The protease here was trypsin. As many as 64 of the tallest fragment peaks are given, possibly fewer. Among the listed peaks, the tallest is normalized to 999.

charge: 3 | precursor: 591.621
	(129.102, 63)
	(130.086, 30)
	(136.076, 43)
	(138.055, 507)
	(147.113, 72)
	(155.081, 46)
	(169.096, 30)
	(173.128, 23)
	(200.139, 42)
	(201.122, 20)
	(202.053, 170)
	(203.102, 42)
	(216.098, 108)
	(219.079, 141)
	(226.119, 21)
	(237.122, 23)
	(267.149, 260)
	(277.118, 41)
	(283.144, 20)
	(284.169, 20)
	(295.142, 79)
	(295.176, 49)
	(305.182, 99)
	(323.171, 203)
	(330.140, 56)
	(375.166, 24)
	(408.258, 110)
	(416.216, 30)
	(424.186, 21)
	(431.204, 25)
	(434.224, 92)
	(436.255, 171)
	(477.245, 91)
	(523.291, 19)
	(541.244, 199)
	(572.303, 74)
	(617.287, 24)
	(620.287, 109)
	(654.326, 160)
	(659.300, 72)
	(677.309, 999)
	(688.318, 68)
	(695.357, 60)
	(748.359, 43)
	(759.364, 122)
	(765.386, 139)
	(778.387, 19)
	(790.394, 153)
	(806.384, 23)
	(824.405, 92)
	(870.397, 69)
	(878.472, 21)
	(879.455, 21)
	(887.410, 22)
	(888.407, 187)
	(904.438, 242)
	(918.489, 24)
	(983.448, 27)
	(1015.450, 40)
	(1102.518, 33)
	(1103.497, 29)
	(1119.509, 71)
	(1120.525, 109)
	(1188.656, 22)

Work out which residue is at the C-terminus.
That is lysine (K).

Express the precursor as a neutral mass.
1771.841 Da, calculated as (m/z − 1.00728) × 3.

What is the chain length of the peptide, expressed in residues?
The peptide has 18 residues.

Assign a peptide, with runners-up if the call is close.
AM(+15.99)PGPAISQNIGGEEGTK
Reliability: 99%
Close rivals: none found

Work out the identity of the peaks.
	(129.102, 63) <y(1)-H2O>
	(130.086, 30) <y(1)-NH3>
	(136.076, 43) <unknown>
	(138.055, 507) <unknown>
	(147.113, 72) <y(1)>
	(155.081, 46) <b(2)-CH4SO>
	(169.096, 30) <internal PA>
	(173.128, 23) <internal IS-CO>
	(200.139, 42) <unknown>
	(201.122, 20) <internal IS>
	(202.053, 170) <unknown>
	(203.102, 42) <unknown>
	(216.098, 108) <internal SQ>
	(219.079, 141) <b(2)>
	(226.119, 21) <internal GPA>
	(237.122, 23) <unknown>
	(267.149, 260) <unknown>
	(277.118, 41) <unknown>
	(283.144, 20) <unknown>
	(284.169, 20) <unknown>
	(295.142, 79) <unknown>
	(295.176, 49) <unknown>
	(305.182, 99) <y(3)>
	(323.171, 203) <internal PGPA>
	(330.140, 56) <internal SQN>
	(375.166, 24) <unknown>
	(408.258, 110) <unknown>
	(416.216, 30) <y(4)-H2O>
	(424.186, 21) <unknown>
	(431.204, 25) <unknown>
	(434.224, 92) <y(4)>
	(436.255, 171) <internal PGPAI>
	(477.245, 91) <b(6)-CH4SO>
	(523.291, 19) <unknown>
	(541.244, 199) <b(6)>
	(572.303, 74) <unknown>
	(617.287, 24) <unknown>
	(620.287, 109) <y(6)>
	(654.326, 160) <b(7)>
	(659.300, 72) <y(7)-H2O>
	(677.309, 999) <y(7)>
	(688.318, 68) <unknown>
	(695.357, 60) <unknown>
	(748.359, 43) <unknown>
	(759.364, 122) <unknown>
	(765.386, 139) <unknown>
	(778.387, 19) <unknown>
	(790.394, 153) <y(8)>
	(806.384, 23) <unknown>
	(824.405, 92) <unknown>
	(870.397, 69) <unknown>
	(878.472, 21) <unknown>
	(879.455, 21) <unknown>
	(887.410, 22) <y(9)-NH3>
	(888.407, 187) <unknown>
	(904.438, 242) <y(9)>
	(918.489, 24) <unknown>
	(983.448, 27) <unknown>
	(1015.450, 40) <unknown>
	(1102.518, 33) <unknown>
	(1103.497, 29) <unknown>
	(1119.509, 71) <unknown>
	(1120.525, 109) <unknown>
	(1188.656, 22) <unknown>

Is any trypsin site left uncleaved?
No missed cleavages.

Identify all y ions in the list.
y1, y3, y4, y6, y7, y8 and y9.

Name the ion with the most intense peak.
For m/z 677.309, the assignment is y(7): the last 7 residues (GGEEGTK), charge 1+.

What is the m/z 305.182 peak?
Ion: y(3). m/z: 305.182. Corresponds to the last 3 residues (GTK), charge 1+.